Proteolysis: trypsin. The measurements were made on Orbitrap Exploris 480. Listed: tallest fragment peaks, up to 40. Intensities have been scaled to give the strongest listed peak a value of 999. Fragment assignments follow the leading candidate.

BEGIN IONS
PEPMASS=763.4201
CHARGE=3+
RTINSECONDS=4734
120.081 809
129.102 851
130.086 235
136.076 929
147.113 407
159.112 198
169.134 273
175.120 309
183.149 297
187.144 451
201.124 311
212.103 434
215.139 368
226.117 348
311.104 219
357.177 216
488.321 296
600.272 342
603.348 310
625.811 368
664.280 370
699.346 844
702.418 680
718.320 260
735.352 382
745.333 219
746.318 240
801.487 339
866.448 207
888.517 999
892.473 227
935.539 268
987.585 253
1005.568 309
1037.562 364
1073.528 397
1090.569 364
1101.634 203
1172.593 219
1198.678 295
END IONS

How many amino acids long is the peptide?
A total of 21 residues.

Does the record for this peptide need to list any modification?
Modified: yes (oxidation on M4).

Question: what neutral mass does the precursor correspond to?
The m/z less the proton mass (1.00728), all multiplied by 3, is 2287.238 Da.

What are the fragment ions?
y1: 175.120
y4: 488.321
y5: 603.348
y6: 702.418
y7: 801.487
y8: 888.517
y9: 987.585
y10: 1101.634
y11: 1198.678
y17++: 935.539
y19++: 1037.562
b2: 215.139
b8: 892.473
b10: 1090.569
y19-CH4SO++: 1005.568
a2: 187.144
internal-TV: 201.124
internal-PN: 212.103
immonium F: 120.081

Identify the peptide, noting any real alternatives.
{"LTGM[+15.9949]AFRVPTPNVSVVDLTVR": "99%"}